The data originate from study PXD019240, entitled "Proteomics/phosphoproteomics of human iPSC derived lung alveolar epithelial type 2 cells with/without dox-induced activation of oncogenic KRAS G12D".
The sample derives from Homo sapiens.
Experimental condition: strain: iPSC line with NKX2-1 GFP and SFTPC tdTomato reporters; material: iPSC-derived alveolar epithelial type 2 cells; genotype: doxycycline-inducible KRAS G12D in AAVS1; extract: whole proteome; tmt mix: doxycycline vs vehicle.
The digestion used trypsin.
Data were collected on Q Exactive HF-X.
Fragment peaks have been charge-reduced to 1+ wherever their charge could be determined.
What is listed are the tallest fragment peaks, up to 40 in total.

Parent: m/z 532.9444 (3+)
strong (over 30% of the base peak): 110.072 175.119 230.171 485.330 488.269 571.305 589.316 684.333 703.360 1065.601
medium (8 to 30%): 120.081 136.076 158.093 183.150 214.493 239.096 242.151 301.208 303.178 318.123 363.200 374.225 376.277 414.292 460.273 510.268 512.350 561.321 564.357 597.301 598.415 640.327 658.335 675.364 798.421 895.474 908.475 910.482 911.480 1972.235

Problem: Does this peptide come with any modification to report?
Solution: Yep: a TMT 6/10/11-plex tag on the N-terminus.

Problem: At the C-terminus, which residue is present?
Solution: Arginine, R.

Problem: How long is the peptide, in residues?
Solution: Length: 13 residues.

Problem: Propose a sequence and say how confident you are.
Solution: (tmt)-SGNTNPLSSFSTR (confidence 99%)

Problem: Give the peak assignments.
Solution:
immonium F: 120.081
y1-NH3: 158.093
y1: 175.119
tag ion: 230.171
y3: 363.200
b2: 374.225
a3: 460.273
b3: 488.269
y4: 510.268
a4: 561.321
b4-H2O: 571.305
b4: 589.316
y5: 597.301
a5: 675.364
y6: 684.333
b5: 703.360

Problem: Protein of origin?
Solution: Proto-oncogene c-Rel (REL, Q04864), residues 422 to 434.